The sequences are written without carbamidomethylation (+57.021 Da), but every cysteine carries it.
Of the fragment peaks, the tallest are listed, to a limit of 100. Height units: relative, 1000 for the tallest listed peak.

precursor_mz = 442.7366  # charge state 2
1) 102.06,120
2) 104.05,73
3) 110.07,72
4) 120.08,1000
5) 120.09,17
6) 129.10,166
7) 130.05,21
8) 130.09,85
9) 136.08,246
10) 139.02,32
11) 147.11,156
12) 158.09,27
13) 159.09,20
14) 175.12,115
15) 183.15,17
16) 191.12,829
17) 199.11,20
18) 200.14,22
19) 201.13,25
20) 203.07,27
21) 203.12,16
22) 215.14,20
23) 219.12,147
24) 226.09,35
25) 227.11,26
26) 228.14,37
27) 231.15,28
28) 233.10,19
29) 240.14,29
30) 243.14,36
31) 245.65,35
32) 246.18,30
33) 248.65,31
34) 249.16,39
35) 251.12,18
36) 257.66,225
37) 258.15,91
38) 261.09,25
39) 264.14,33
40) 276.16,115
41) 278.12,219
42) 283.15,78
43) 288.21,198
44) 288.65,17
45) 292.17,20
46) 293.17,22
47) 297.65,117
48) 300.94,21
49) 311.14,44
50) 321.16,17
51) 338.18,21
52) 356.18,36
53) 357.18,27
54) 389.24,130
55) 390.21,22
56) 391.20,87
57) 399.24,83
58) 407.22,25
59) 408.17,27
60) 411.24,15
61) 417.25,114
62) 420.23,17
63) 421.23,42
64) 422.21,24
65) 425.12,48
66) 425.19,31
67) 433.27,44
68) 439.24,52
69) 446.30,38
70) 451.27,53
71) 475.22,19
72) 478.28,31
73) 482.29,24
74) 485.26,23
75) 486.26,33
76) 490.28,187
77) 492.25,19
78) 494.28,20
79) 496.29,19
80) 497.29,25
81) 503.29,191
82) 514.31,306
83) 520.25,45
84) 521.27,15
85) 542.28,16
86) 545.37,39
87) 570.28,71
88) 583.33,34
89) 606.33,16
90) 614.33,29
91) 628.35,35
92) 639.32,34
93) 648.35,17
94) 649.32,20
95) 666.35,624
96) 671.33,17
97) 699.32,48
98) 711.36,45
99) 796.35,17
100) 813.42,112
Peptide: AFYNLEK
P(correct): 99%
Modifications: none
Formula: C42H61N9O12
Calculated mass: 883.4440 Da
Intensity explained: 60%
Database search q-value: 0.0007
Protein's organism: Carnobacterium maltaromaticum
Measured neutral mass: 883.459 Da
Peak labels: 102.06 Imm-E | 120.08 Imm-F | 129.10 y1-H2O | 130.09 y1-NH3 | 136.08 Imm-Y | 147.11 y1 | 191.12 a2 | 200.14 NL-CO internal | 215.14 LE-CO internal | 219.12 b2 | 228.14 NL internal | 243.14 LE internal | 258.15 y2-H2O | 276.16 y2 | 278.12 YN internal | 283.15 FY-CO internal | 311.14 FY internal | 357.18 NLE internal | 389.24 y3 | 391.20 YNL internal | 407.22 y6 2+ | 425.19 FYN internal | 486.26 y4-NH3 | 503.29 y4 | 520.25 YNLE internal | 648.35 y5-H2O | 649.32 y5-NH3 | 666.35 y5 | 813.42 y6
Probably co-isolated: KYFMENPELR [z=3] - 175.12 y1 | 288.21 y2 | 292.17 b2 | 417.25 y3 | 439.24 b3 | 514.31 y4 | 570.28 b4 | 628.35 y5 | 699.32 b5

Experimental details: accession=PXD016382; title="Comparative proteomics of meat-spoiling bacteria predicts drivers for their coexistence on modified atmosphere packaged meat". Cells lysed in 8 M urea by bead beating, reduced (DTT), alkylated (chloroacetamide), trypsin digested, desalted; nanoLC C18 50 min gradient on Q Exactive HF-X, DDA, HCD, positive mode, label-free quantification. Experimental condition: material: bacterial cells; medium: meat simulation medium; time: exponential growth phase. The digesting enzyme was trypsin. Run on Q Exactive HF-X, fragmented with HCD.